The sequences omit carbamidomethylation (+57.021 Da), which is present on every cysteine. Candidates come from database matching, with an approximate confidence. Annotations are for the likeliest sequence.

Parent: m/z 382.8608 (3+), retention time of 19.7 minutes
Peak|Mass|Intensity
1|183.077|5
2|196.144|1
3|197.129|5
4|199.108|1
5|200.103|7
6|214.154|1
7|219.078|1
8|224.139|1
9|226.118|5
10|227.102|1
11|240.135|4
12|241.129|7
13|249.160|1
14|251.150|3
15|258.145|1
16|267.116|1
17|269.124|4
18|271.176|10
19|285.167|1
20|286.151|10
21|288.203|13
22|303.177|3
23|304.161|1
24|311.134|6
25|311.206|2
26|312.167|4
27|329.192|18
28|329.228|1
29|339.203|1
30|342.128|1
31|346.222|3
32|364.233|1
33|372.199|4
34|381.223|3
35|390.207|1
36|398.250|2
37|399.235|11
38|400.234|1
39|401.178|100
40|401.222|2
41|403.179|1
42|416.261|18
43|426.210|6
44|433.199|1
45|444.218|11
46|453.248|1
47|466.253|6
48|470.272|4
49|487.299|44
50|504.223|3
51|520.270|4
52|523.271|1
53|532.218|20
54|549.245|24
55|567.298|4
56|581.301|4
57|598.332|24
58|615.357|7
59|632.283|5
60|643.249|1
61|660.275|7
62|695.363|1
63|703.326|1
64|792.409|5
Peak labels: b3 (401.178), y4 (487.299), y5-17 (598.332), b4 (532.218), y3 (416.261), y2 (288.203), y3-17 (399.235), b2 (286.151), y2-17 (271.176), internal QA (200.103), y5 (615.357), b5 (660.275), a5 (632.283), b2-17 (269.124), y4-17 (470.272), a4 (504.223), y3-18 (398.250), b5-17 (643.249)
Hits:
* REDMQAQLR, 99%
Elemental formula: C45H79N17O16S; Precursor mass error: -0.5 ppm; Matched intensity: 63%; Bonds covered: 6 of 8; Protein's organism: Leishmania mexicana; Residues the ladder does not order: R1-E2, L8-R9
Apparently also in the isolation window: LGSVPQTPGHR/3 at m/z 383.54, with b3 (258.145), y4 (466.253), y5 (567.298), y6 (695.363), y7 (792.409)

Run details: The material is from Leishmania mexicana MHOM/GT/2001/U1103. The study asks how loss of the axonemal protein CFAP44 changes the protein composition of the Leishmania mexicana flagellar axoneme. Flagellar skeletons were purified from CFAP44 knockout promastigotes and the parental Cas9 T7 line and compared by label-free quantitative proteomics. Sample details: strain: MHOM/GT/2001/U1103 Cas9 T7; material: flagellar skeletons (axonemes) of promastigotes; genotype: parental (Cas9 T7); extract: detergent- and salt-insoluble flagellar skeleton fraction. Peptides were produced with trypsin as the protease. Data were collected with HCD fragmentation on Q Exactive.